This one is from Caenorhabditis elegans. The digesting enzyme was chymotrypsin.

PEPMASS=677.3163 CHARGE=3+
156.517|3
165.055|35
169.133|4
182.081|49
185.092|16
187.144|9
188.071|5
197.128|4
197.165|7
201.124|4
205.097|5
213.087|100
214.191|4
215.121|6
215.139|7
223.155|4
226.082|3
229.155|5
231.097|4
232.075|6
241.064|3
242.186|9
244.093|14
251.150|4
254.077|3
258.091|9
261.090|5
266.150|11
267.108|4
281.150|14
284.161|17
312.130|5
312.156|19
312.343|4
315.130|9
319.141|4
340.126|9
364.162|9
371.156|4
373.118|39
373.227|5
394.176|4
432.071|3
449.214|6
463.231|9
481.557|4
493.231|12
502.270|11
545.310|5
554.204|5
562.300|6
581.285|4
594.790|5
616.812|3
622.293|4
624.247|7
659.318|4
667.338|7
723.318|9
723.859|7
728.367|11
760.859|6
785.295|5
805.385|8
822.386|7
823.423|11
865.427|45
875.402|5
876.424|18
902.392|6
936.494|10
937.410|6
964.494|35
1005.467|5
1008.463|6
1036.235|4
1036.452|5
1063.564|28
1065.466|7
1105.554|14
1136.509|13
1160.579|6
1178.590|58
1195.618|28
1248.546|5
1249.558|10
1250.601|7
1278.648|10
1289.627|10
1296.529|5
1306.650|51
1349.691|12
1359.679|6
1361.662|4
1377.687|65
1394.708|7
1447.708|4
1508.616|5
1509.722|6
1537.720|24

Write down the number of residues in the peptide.
17 amino acid residues.

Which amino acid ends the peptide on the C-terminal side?
Y, tyrosine.

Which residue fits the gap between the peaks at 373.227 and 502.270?
Subtraction gives 129.043, which matches the residue mass of glutamate (E) (129.043).

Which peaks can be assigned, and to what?
182.08 is y1 +Y, 281.15 is y2 +V, 493.23 is y4 +PD, 242.19 is b2 +KI, 373.23 is b3 +M, 502.27 is b4 +E, 728.37 is b6 +PE, 865.43 is b7 +H, 964.49 is b8 +V, 1063.56 is b9 +V, 1178.59 is b10 +D, 1306.65 is b11 +Q, 1377.69 is b12 +A, 1537.72 is b13 +C(cam), 875.40 is b15++ +PD, 1160.58 is b10-H2O, 581.29 is b10-NH3++, 1289.63 is b11-NH3, 1359.68 is b12-H2O, 214.19 is a2, 936.49 is a8, 1278.65 is a11, 1349.69 is a12, 1509.72 is a13, 312.16 is int PDV, 315.13 is int DQA, 364.16 is int PEH, 373.12 is int C(cam)PD, 463.23 is int PEHV, 562.30 is int PEHVV

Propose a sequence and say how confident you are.
  KIMEPEHVVDQAC(cam)PDVY - confident, 99%

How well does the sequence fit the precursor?
The computed m/z is 677.3168; the error is therefore -0.7 ppm.

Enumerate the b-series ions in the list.
b2, b3, b4, b6, b7, b8, b9, b10, b11, b12, b13 and b15.

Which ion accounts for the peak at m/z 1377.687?
For m/z 1377.687, the assignment is b12: the first 12 residues (KIMEPEHVVDQA), charge 1+.

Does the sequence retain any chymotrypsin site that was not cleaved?
Count: 0.